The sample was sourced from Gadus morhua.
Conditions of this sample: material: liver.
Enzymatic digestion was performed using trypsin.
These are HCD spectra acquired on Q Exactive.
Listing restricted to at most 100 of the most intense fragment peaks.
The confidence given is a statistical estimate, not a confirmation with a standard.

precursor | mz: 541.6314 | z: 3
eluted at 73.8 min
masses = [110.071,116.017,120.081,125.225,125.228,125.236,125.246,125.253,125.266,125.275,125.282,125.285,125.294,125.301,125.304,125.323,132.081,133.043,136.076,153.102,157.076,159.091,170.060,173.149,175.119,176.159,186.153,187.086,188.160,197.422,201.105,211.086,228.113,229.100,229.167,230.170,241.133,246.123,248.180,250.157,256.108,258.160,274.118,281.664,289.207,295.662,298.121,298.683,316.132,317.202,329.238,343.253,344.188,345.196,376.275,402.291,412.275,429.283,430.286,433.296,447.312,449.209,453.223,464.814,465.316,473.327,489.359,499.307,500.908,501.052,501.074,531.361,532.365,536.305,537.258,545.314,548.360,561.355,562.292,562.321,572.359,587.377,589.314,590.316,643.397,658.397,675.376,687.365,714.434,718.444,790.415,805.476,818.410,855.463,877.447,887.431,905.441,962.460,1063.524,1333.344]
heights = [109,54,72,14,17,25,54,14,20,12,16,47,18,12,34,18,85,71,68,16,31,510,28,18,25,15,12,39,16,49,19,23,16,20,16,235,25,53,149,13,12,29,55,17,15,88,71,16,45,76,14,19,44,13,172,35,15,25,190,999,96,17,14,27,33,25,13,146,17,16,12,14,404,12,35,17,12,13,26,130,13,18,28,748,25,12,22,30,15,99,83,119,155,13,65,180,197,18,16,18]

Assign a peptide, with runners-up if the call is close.
(+229.16)-SLC(+57.02)PMSWVGK(+229.16) (0.99)

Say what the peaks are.
433.296 y2
590.316 b3
159.091 Imm-W
532.365 y3
230.170 whole tag
905.441 b6
430.286 b2
887.431 b6-H2O
376.275 y1
818.410 b5
562.321 a3
805.476 y5
718.444 y4
790.415 a5
317.202 b1
133.043 Imm-C(cam)
298.121 int(PMS-H2O)
877.447 a6
274.118 int(SW)
246.123 int(SW-CO)
316.132 int(PMS)
402.291 a2
687.365 b4
229.100 int(PM)
201.105 int(PM-CO)
289.207 a1
412.275 b2-H2O
345.196 y7^3
256.108 int(SW-H2O)